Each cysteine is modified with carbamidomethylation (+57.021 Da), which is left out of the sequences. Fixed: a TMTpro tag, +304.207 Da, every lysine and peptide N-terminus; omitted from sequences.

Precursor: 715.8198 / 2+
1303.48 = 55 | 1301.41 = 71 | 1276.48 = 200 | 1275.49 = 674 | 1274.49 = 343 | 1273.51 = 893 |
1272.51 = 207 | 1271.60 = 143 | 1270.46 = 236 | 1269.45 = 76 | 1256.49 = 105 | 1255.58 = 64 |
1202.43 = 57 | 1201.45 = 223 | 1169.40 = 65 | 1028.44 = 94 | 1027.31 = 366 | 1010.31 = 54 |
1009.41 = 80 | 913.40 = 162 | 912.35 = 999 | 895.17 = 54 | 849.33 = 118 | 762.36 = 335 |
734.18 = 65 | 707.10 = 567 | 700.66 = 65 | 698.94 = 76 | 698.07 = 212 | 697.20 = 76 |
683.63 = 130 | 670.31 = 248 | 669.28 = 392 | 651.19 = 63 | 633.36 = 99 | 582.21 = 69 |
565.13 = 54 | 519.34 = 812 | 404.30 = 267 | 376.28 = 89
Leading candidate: VDNESCCSR
P(correct): 99%
Also possible: nothing close
Modifications: only the fixed ones
Formula: C48[13C]7H92N16[15N]2O22S2
Calculated mass: 1429.6251 Da
Error: -0.0 ppm
Bond coverage: 7 of 8
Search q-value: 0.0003
Protein match: Lysine-specific demethylase 3A (KDM3A, Q9Y4C1)
Location: 491-499
Stretches of unproven order: none
Fragment annotation:
1303.48 = 55 ? | 1301.41 = 71 ? | 1276.48 = 200 ? | 1275.49 = 674 ? | 1274.49 = 343 ? | 1273.51 = 893 ? |
1272.51 = 207 ? | 1271.60 = 143 ? | 1270.46 = 236 ? | 1269.45 = 76 ? | 1256.49 = 105 b8 | 1255.58 = 64 ? |
1202.43 = 57 ? | 1201.45 = 223 ? | 1169.40 = 65 b7 | 1028.44 = 94 y8 13C | 1027.31 = 366 y8 | 1010.31 = 54 ? |
1009.41 = 80 ? | 913.40 = 162 y7 13C | 912.35 = 999 y7 | 895.17 = 54 ? | 849.33 = 118 b5 | 762.36 = 335 b4 |
734.18 = 65 ? | 707.10 = 567 parent-18^2 | 700.66 = 65 ? | 698.94 = 76 ? | 698.07 = 212 ? | 697.20 = 76 ? |
683.63 = 130 ? | 670.31 = 248 ? | 669.28 = 392 y5 | 651.19 = 63 y5-18 | 633.36 = 99 b3 | 582.21 = 69 y4 |
565.13 = 54 y4-17 | 519.34 = 812 b2 | 404.30 = 267 b1 | 376.28 = 89 a1

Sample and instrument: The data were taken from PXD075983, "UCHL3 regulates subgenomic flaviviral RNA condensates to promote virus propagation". Sampled organism(s): Homo sapiens. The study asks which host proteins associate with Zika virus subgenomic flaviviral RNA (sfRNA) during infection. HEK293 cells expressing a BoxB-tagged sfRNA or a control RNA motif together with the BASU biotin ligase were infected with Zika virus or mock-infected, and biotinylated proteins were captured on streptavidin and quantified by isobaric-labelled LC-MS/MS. Recorded for this sample: strain: HEK293; material: streptavidin pulldown of cell lysate; extract: biotinylated proteins (BASU proximity labelling, streptavidin enrichment); mixed conditions: ZIKV sfRNA-BoxB or control RNA motif, Zika virus or mock infection. The enzyme used for digestion was trypsin. Instrument and fragmentation method: Q Exactive HF, CID. Fragment masses are of low resolution, good to about 0.5 m/z.